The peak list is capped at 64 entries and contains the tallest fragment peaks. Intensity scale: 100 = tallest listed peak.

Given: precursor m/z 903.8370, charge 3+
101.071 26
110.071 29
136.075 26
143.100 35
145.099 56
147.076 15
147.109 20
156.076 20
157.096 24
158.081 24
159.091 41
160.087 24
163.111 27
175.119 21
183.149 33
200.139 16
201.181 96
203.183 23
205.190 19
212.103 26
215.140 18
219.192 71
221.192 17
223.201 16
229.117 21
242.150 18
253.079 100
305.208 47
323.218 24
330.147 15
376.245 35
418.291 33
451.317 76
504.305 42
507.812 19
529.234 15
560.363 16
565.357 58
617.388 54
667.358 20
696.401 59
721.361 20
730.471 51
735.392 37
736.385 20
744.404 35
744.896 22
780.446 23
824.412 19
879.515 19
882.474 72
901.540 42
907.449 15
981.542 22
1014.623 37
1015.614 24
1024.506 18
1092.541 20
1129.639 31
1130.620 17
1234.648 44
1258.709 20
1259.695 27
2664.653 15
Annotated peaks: y1 (451.317) | y2 (565.357) | y3 (696.401) | y4 (882.474) | y5 (981.542) | b1 (376.245) | b2 (504.305) | b3 (617.388) | b4 (730.471) | b6 (901.540) | b7 (1014.623) | b8 (1129.639) | b9 (1258.709) | immonium Q (101.071) | immonium W (159.091) | cleaved tag (305.208)
First choice: [iTRAQ8plex]-AQLLGNIDEQTLQVWMNK[iTRAQ8plex], probability 99%
Chemical formula: C106[13C]14H197N31[15N]2O35S
Monoisotopic mass: 2708.4781 Da
Precursor mass error: +4.1 ppm
Explained intensity: 35%
Bonds covered: 13 of 17
Stretches of unproven order: G5-N6, Q10-Q13

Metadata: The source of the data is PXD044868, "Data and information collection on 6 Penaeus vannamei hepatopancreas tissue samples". The sample was taken from Penaeus vannamei. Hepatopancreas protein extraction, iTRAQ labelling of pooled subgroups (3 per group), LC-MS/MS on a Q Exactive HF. Recorded for this sample: material: hepatopancreas; treatment: white spot syndrome virus infection; time: 12 h post infection. The proteins were cleaved with trypsin. Spectrometer: Q Exactive HF.